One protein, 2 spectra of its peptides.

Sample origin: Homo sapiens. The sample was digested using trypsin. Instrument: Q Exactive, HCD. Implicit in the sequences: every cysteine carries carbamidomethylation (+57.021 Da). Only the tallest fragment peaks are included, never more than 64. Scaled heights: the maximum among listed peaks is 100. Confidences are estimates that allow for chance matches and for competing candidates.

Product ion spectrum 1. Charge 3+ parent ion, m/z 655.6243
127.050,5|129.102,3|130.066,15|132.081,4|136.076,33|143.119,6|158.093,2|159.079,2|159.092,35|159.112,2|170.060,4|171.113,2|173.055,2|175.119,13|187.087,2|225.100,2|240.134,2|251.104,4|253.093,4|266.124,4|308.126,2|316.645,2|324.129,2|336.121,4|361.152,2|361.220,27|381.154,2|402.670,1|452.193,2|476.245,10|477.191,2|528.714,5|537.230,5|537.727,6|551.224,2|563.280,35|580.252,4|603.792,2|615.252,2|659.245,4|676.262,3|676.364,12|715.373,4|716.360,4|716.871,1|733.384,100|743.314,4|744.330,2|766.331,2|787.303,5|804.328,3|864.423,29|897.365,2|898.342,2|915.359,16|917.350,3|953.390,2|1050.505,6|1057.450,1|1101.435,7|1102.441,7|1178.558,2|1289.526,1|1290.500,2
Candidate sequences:
#1 GDYADHQQWMGLSDSVR (near certain)
Peak identities: [(136.076, "immonium Y"), (143.119, "internal-GL-CO"), (158.093, "y1-NH3"), (159.092, "immonium W"), (171.113, "internal-GL"), (173.055, "b2"), (175.119, "y1"), (225.100, "internal-DH-CO"), (253.093, "internal-DH"), (266.124, "internal-HQ"), (308.126, "a3"), (324.129, "internal-ADH"), (336.121, "b3"), (361.220, "y3"), (381.154, "internal-DHQ"), (452.193, "internal-ADHQ"), (476.245, "y4"), (551.224, "b9 2+"), (563.280, "y5"), (659.245, "b6"), (676.364, "y6"), (715.373, "y7-H2O"), (716.360, "y7-NH3"), (733.384, "y7"), (787.303, "b7"), (864.423, "y8"), (898.342, "b8-NH3"), (915.359, "b8"), (1050.505, "y9"), (1101.435, "b9"), (1102.441, "b9 isotope"), (1178.558, "y10")]

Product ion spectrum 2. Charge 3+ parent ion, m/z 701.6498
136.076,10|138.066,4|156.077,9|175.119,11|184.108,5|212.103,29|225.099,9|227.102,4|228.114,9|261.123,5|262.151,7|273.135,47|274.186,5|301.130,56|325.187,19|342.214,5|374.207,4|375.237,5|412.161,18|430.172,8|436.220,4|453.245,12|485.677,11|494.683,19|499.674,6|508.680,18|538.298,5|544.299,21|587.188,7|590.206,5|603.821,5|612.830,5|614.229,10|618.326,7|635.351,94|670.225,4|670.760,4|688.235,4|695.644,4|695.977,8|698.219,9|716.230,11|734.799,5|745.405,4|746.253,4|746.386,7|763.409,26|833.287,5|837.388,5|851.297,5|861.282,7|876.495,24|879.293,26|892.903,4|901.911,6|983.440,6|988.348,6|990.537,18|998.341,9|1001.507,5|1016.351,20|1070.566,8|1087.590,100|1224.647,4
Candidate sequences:
#1 HYECSSDHPNLQPYLSR (near certain)
Peak identities: [(136.076, "immonium Y"), (175.119, "y1"), (184.108, "internal-PN-CO"), (212.103, "internal-PN"), (261.123, "internal-PY"), (262.151, "y2"), (273.135, "a2"), (301.130, "b2"), (325.187, "internal-PNL"), (374.207, "internal-PYL"), (375.237, "y3"), (412.161, "b3-H2O"), (430.172, "b3"), (453.245, "internal-PNLQ"), (499.674, "b8-H2O 2+"), (508.680, "b8 2+"), (538.298, "y4"), (544.299, "y9 2+"), (590.206, "b4"), (603.821, "y10-H2O 2+"), (612.830, "y10 2+"), (614.229, "b10 2+"), (618.326, "y5-NH3"), (635.351, "y5"), (695.644, "parent-H2O 3+"), (695.977, "parent-NH3 3+"), (734.799, "b12 2+"), (745.405, "y6-H2O"), (746.253, "b6-H2O"), (746.386, "y6-NH3"), (763.409, "y6"), (837.388, "y14 2+"), (851.297, "a7"), (861.282, "b7-H2O"), (876.495, "y7"), (879.293, "b7"), (892.903, "y15-H2O 2+"), (901.911, "y15 2+"), (983.440, "y16 2+"), (990.537, "y8"), (998.341, "b8-H2O"), (1016.351, "b8"), (1070.566, "y9-NH3"), (1087.590, "y9"), (1224.647, "y10")]

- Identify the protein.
  Gamma-crystallin D (CRYGD, P07320).

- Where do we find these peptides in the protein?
  HYECSSDHPNLQPYLSR (16-32), GDYADHQQWMGLSDSVR (61-77).

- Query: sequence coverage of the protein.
  Coverage: 34 of 174 residues, 20%.